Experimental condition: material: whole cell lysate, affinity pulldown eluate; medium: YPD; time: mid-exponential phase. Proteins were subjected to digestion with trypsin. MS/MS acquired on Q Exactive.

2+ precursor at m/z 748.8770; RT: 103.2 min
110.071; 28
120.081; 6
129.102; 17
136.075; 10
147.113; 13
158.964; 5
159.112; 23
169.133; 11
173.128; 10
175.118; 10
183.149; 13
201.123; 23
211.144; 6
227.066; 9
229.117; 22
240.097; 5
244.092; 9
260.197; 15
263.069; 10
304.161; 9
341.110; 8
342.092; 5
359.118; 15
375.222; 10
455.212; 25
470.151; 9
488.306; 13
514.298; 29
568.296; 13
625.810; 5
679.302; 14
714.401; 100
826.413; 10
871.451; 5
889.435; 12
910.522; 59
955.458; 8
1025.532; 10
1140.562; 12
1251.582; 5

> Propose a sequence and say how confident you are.
VEQDDPVPELDIK (0.99)

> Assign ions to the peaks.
{"147.113": "y1+", "260.197": "y2+", "375.222": "y3+", "488.306": "y4+", "714.401": "y6+", "910.522": "y8+", "1140.562": "y10+", "229.117": "b2+", "129.102": "y1-H2O+", "625.810": "y11-H2O++", "201.123": "a2+", "244.092": "int(QD)", "359.118": "int(QDD)", "455.212": "int(PELD)", "568.296": "int(PELDI)"}

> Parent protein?
Dolichyl-phosphate-mannose--protein mannosyltransferase 1 (PMT1, P33775), residues 10 to 22.

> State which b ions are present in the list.
b2.